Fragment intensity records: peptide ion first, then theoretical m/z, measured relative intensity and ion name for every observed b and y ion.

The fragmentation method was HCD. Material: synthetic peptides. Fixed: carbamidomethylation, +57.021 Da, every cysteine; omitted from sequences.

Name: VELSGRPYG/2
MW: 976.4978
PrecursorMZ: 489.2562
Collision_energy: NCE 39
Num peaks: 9
229.12 769 b2
239.10 80 y2
336.16 559 y3
342.20 10 b3
492.26 30 y4
549.28 250 y5
636.31 849 y6
749.39 999 y7
878.44 260 y8

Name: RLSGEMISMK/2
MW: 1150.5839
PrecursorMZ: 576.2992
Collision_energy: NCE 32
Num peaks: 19
147.11 899 y1
270.19 20 b2
278.15 599 y2
337.67 40 b6++
357.22 20 b3
365.19 699 y3
394.21 90 b7++
414.25 20 b4
437.73 220 b8++
478.27 80 y4
543.29 490 b5
609.31 70 y5
674.33 999 b6
787.41 669 b7
795.37 20 y7
874.45 989 b8
882.41 50 y8
995.49 60 y9
1005.49 500 b9

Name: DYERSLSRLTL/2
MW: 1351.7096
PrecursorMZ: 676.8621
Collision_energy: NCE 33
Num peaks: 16
132.10 49 y1
233.15 146 y2
279.10 97 b2
408.14 24 b3
473.30 195 y8++
504.25 195 b8++
537.82 49 y9++
560.79 24 b9++
564.24 49 b4
589.37 49 y5
611.31 97 b10++
619.35 999 y10++
702.45 49 y6
764.36 49 b6
789.48 146 y7
851.39 24 b7

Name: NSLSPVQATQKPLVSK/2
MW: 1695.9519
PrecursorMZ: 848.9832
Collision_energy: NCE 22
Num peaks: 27
202.08 96 b2
234.14 246 y2
315.17 219 b3
333.21 55 y3
402.20 452 b4
543.35 315 y5
598.32 55 b6
648.39 999 y12++
671.45 96 y6
691.90 561 y13++
726.38 96 b7
732.41 41 b14++
748.45 260 y14++
775.93 68 b15++
791.96 68 y15++
797.42 96 b8
799.50 27 y7
898.46 41 b9
900.55 150 y8
971.59 178 y9
1026.52 55 b10
1099.65 164 y10
1154.62 150 b11
1295.77 616 y12
1364.75 55 b13
1382.80 205 y13
1463.82 178 b14

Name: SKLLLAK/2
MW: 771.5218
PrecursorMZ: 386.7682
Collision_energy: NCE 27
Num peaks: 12
147.11 210 y1
216.13 310 b2
218.15 270 y2
329.22 110 b3
331.23 220 y3
343.25 160 y6++
442.30 60 b4
444.32 310 y4
555.39 50 b5
557.40 999 y5
626.42 40 b6
685.50 30 y6

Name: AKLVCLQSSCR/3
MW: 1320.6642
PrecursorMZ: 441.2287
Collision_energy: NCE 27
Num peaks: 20
175.12 70 y1
200.14 120 b2
211.59 20 y3++
255.11 40 y4++
286.66 130 b5++
313.22 60 b3
319.14 20 y5++
335.15 70 y2
343.21 30 b6++
375.68 10 y6++
412.29 140 b4
422.18 230 y3
455.70 50 y7++
509.21 999 y4
572.32 300 b5
625.82 10 y10++
637.27 280 y5
685.41 90 b6
750.36 40 y6
910.39 20 y7

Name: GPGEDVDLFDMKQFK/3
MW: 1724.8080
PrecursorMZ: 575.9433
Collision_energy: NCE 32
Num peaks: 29
147.11 220 y1
155.08 679 b2
212.10 290 b3
294.18 230 y2
341.15 140 b4
341.19 230 y5++
398.70 110 y6++
422.24 250 y3
456.17 100 b5
472.24 260 y7++
528.78 310 y8++
550.33 280 y4
555.24 30 b6
586.29 390 y9++
635.83 260 y10++
670.27 150 b7
681.38 390 y5
693.34 450 y11++
757.86 130 y12++
783.35 80 b8
786.37 999 y13++
796.40 699 y6
834.90 20 y14++
943.47 679 y7
1045.45 30 b10
1056.55 250 y8
1171.58 380 y9
1270.65 40 y10
1385.68 40 y11

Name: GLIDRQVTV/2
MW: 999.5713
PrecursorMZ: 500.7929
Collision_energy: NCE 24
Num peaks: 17
118.09 160 y1
171.11 170 b2
219.13 759 y2
284.20 60 b3
318.20 30 y3
342.20 20 b6++
391.73 90 b7++
399.22 20 b4
415.74 210 y7++
442.25 450 b8++
555.32 40 b5
602.36 40 y5
683.38 140 b6
717.39 390 y6
782.45 999 b7
830.47 420 y7
883.50 310 b8